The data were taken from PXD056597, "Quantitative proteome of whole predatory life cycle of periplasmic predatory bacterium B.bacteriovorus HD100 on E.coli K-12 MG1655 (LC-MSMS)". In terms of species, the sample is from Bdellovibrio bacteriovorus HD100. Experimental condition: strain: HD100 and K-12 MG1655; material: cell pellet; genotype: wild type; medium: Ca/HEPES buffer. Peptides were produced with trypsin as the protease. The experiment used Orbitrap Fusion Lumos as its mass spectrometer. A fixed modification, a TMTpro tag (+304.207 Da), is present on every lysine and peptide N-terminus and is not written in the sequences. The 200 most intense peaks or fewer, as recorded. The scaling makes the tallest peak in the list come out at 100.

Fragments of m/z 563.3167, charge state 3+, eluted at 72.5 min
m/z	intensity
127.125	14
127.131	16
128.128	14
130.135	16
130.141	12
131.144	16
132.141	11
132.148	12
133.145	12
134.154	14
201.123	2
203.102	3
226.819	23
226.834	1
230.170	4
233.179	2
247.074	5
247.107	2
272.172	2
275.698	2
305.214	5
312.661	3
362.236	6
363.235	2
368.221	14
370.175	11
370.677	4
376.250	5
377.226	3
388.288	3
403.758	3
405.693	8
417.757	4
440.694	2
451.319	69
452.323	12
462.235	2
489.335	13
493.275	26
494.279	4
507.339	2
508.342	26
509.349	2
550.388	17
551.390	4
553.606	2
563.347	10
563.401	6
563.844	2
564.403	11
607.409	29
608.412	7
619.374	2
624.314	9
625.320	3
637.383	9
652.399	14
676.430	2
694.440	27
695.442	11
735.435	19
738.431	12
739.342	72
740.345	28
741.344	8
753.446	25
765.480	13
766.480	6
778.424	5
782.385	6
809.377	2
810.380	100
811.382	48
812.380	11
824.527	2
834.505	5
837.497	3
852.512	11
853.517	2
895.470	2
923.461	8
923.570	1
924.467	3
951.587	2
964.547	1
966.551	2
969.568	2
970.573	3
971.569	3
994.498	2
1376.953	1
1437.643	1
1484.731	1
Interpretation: GMMDAIASGVK
Match confidence: 99%
Modifications: only the fixed ones | Elemental formula: C60[13C]14H128N14[15N]4O21S2 | Intensity explained: 69% | Source protein: Hydroxymethylglutaryl-CoA lyase (mvaB, Q6MHG9) | Protein's organism: Bdellovibrio bacteriovorus | Neutral mass: 1686.928 Da | Order not fixed by the main ion series: none
Labelled peaks: 451.319 y1+ | 550.388 y2+ | 275.698 y2++ | 607.409 y3+ | 694.440 y4+ | 765.480 y5+ | 362.236 b1+ | 493.275 b2+ | 624.314 b3+ | 739.342 b4+ | 810.380 b5+ | 923.461 b6+ | 994.498 b7+ | 676.430 y4-H2O+ | 782.385 a5+ | 895.470 a6+ | 247.074 internal MD | 305.214 tag ion | 127.125 reporter ion | 127.131 reporter ion | 128.128 reporter ion | 130.135 reporter ion | 130.141 reporter ion | 131.144 reporter ion | 132.141 reporter ion | 132.148 reporter ion | 133.145 reporter ion | 134.154 reporter ion | 363.235 b1+ M+1 | 452.323 y1+ M+1 | 494.279 b2+ M+1 | 551.390 y2+ M+1 | 608.412 y3+ M+1 | 625.320 b3+ M+1 | 695.442 y4+ M+1 | 740.345 b4+ M+1 | 741.344 b4+ M+2 | 766.480 y5+ M+1 | 811.382 b5+ M+1 | 812.380 b5+ M+2 | 924.467 b6+ M+1
Likely interfering peptide: ALYTVVTEGK, 3+, precursor 563.67. Ions: 489.335 b2+ | 508.342 y2+ | 637.383 y3+ | 652.399 b3+ | 738.431 y4+ | 753.446 b4+ | 837.497 y5+ | 852.512 b5+ | 951.587 b6+